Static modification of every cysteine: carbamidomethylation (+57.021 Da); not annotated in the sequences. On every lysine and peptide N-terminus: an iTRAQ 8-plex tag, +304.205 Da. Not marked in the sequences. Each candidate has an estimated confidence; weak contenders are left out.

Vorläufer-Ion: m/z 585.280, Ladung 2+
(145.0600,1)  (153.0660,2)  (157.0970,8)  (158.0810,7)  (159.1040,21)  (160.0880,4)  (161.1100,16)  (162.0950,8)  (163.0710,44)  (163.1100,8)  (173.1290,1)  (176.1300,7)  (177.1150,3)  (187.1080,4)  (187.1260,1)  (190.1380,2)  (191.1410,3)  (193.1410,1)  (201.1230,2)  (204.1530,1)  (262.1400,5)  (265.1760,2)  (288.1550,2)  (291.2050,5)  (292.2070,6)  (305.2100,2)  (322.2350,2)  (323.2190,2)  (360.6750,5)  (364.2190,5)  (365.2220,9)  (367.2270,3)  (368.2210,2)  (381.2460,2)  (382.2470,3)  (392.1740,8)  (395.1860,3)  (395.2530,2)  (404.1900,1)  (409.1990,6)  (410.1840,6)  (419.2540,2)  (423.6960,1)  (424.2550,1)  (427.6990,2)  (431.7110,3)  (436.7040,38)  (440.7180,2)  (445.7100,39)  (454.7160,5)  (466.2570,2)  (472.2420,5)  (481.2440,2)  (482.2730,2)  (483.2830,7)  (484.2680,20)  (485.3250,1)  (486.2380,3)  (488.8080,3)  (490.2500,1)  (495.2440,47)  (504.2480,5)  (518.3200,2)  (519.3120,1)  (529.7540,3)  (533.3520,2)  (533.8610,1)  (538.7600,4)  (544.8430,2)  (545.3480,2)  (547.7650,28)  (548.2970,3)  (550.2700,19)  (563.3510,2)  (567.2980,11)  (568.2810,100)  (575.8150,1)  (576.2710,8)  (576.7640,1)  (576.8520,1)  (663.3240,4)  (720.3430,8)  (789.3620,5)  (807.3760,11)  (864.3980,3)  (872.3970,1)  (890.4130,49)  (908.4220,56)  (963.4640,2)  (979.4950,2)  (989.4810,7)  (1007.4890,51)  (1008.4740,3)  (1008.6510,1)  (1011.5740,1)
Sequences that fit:
1) NEDGSTVSG 99%
PTMs: only the fixed ones
Molecular formula: C39[13C]7H76N13[15N]O21
Monoisotopic mass: 1168.5515 Da
Share of listed intensity explained: 32%
Bond coverage: 7 of 8
Protein match: Uncharacterized protein (PTTT1_LOCUS39312, A0A8J9TIT4)
Position in protein: 61-69
Taxon: Phaeodactylum tricornutum
Observed mass: 1168.545 Da
Peptide ends: one end was not made by the enzyme
Residues whose order the peaks leave open: S8-G9
Peak identities: y2 = 163.0710, y3 = 262.1400, b1 = 419.2540, b2 = 548.2970, b3 = 663.3240, b4 = 720.3430, b5 = 807.3760, b6 = 908.4220, b7 = 1007.4890, y2-H2O = 145.0600, b5-H2O = 789.3620, b6-H2O = 890.4130, b7-H2O = 989.4810, a7 = 979.4950, precursor-H2O(2+) = 576.2710, precursor-NH3(2+) = 576.7640, internal STV = 288.1550, cleaved tag = 305.2100

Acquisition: The sample was prepared from Phaeodactylum tricornutum. Sample details: material: cells. Digestion enzyme: trypsin. Acquired on LTQ Orbitrap Velos.